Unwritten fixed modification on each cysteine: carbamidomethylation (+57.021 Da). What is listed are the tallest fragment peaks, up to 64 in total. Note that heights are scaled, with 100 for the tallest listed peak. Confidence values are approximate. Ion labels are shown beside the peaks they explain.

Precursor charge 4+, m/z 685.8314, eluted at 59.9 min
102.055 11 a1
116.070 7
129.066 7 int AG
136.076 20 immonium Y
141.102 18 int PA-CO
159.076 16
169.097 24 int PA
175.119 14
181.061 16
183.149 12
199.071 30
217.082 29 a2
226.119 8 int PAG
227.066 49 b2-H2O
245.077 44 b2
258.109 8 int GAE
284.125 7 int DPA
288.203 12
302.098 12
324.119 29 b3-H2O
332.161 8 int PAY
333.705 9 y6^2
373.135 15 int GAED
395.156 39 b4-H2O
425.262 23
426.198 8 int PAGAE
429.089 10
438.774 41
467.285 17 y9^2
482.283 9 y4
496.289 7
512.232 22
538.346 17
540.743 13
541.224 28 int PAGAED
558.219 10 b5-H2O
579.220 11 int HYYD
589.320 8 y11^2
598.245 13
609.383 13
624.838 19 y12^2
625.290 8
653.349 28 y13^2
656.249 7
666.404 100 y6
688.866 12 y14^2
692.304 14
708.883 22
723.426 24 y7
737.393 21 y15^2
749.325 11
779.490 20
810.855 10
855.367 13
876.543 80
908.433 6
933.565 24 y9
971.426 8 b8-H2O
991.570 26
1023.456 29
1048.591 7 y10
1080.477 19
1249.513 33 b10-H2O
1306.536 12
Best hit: EDPAYLHYYDPAGAEDPLGAIHLRG
Confidence: 90%
Alternative assignments: nothing close
Molecular formula: C124H178N32O39
Calculated monoisotopic mass: 2739.2929 Da
Precursor error: +1.3 ppm
Protein: Pleckstrin (PLEK, P08567)
Protein positions: 270-294
Measured neutral mass: 2739.296 Da

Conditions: This one is from Homo sapiens. Experimental condition: clinical group: histologically normal; time: adult; material: platelets; extract: SDS-PAGE gel protein fractionation; method: gel fractionation, LTQ Orbitrap Velos; fraction: 14. Fragmentation was done with HCD.